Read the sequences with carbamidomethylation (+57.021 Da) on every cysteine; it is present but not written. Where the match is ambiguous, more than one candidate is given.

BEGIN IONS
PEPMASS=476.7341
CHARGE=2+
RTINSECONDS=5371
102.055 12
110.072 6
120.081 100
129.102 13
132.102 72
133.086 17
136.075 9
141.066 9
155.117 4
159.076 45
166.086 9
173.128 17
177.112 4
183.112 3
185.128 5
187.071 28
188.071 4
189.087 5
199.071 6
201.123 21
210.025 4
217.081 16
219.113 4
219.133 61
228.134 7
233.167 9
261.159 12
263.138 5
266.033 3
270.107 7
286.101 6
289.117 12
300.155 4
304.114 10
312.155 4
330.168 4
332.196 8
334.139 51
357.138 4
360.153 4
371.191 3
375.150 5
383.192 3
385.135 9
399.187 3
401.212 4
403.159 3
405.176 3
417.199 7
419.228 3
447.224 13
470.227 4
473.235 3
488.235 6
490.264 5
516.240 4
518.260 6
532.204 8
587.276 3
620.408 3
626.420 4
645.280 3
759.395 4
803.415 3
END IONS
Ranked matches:
* DAFLASESL	almost certain
Modified residues: none; Species: Homo sapiens; Precursor neutral mass: 951.454 Da; Order not shown by the fragments: D1-A2, S6-E7
Assignments: immonium F = 120.081; y1 = 132.102; y2 = 219.133; b3 = 334.139; a2 = 159.076; b2 = 187.071; y2-H2O = 201.123; internal SE = 217.081; b4 = 447.224; internal FL = 261.159; immonium E = 102.055; internal SES = 304.114; internal AFL = 332.196; y4-H2O = 417.199; internal SE-H2O = 199.071; y5-H2O = 488.235; internal SES-H2O = 286.101; b5 = 518.260; internal SE-CO = 189.087; internal ASES = 375.150; internal LA = 185.128; a5 = 490.264; internal AF = 219.113; y3-H2O = 330.168; a4 = 419.228; b6-H2O = 587.276

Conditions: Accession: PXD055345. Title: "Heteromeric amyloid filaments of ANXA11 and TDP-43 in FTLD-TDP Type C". Sample origin: Homo sapiens. Sample details: material: prefrontal cortex, sarkosyl-insoluble filament extract; clinical group: FTLD-TDP type C; extract: sarkosyl-insoluble, chymotrypsin digest; fraction: 1. Proteolytic enzyme: chymotrypsin. Run on Q Exactive Plus, fragmented with HCD.